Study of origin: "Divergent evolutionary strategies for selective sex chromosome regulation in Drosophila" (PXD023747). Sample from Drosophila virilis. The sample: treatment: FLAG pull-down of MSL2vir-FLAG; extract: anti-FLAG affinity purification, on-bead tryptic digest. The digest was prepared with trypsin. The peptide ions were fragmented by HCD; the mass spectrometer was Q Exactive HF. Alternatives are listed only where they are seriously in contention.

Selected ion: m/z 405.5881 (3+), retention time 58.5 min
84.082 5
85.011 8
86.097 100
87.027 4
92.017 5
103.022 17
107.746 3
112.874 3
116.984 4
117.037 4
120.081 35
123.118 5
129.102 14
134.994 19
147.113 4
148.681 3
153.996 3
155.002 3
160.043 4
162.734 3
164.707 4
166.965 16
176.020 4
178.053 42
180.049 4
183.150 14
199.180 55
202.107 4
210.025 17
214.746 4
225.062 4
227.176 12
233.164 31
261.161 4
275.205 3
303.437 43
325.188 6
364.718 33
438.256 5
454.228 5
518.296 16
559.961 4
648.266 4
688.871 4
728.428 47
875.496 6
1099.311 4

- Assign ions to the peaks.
  - 147.113: y1+ +K
- 275.205: y2+ +K
- 518.296: y4+ +NE
- 728.428: y6+ +PI
- 364.718: y6++
- 875.496: y7+ +F
- 438.256: y7++
- 227.176: b2+ +LI
- 129.102: y1-H2O+
- 199.180: a2+
- 233.164: int(LF-CO)
- 261.161: int(LF)
- 325.188: int(PIN)
- 454.228: int(PINE)
- 84.082: imm K-NH3
- 86.097: imm L/I
- 120.081: imm F

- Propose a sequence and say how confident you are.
  LILFPINEKK (prob. 0.99)

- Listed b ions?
  b2.

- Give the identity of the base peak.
  The annotation at m/z 86.097 is imm L/I, which stands for the immonium ion of leucine or isoleucine.

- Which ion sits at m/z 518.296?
  The m/z 518.296 peak is y4+, meaning the last 4 residues (NEKK), charge 1+.

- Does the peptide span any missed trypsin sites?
  1 missed, following K9.